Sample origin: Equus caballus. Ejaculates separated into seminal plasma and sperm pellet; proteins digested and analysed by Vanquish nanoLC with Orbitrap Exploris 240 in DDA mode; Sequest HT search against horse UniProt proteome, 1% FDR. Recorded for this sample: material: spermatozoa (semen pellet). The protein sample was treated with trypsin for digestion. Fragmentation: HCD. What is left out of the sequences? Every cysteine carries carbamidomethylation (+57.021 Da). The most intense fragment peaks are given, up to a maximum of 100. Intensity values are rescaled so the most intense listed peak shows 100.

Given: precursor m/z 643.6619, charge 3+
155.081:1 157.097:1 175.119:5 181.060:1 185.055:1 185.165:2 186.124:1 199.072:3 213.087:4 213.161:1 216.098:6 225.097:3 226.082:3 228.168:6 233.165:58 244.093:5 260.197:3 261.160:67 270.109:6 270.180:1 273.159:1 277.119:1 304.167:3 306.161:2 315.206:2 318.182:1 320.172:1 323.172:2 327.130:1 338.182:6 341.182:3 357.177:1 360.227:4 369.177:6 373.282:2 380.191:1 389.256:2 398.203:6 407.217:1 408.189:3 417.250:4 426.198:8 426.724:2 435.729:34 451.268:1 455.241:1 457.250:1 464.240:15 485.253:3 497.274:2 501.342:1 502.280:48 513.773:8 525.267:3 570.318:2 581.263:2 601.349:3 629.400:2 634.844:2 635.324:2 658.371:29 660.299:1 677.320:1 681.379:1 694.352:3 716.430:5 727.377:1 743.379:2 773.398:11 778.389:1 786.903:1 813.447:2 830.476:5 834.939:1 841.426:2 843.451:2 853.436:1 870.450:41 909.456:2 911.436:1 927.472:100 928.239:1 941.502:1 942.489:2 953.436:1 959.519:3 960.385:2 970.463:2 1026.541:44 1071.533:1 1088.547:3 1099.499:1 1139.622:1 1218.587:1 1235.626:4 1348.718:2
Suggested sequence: NELSHIFEENSQQLLK [strong]
Matched intensity: 13%
Bond coverage: 13 of 15
From protein: Defensin beta 129 (DEFB129, F6ZHP3)
Fragment assignments:
- b4-H2O, 426.20
- a2, 216.10
- y7, 830.48
- b2, 244.09
- y6, 716.43
- y10, 1235.63
- b2-H2O, 226.08
- y2, 260.20
- y8, 959.52
- y9, 1088.55
- b6, 694.35
- y14 2+, 843.45
- b5, 581.26
- b8, 970.46
- b7, 841.43
- y8-NH3, 942.49
- y3, 373.28
- y5 2+, 315.21
- y7-NH3, 813.45
- y12 2+, 743.38
- y11, 1348.72
- y5, 629.40
- b3, 357.18
- b9, 1099.50
- y4, 501.34
- y10-NH3, 1218.59
- b6-NH3, 677.32
- y13 2+, 786.90
- y13-NH3 2+, 778.39
- y9-NH3, 1071.53
- y14-NH3 2+, 834.94
- y8-H2O, 941.50
- b8-NH3, 953.44
Another precursor seems to contribute: FLVGPDGVPVMR, charge 2, m/z 643.85; its peaks: y1 175.12, b2 261.16, y2 306.16, b3 360.23, b4 417.25, y4 502.28, y5 601.35, y6 658.37, y7 773.40, y8 870.45, y9 927.47, y10 1026.54, y11 1139.62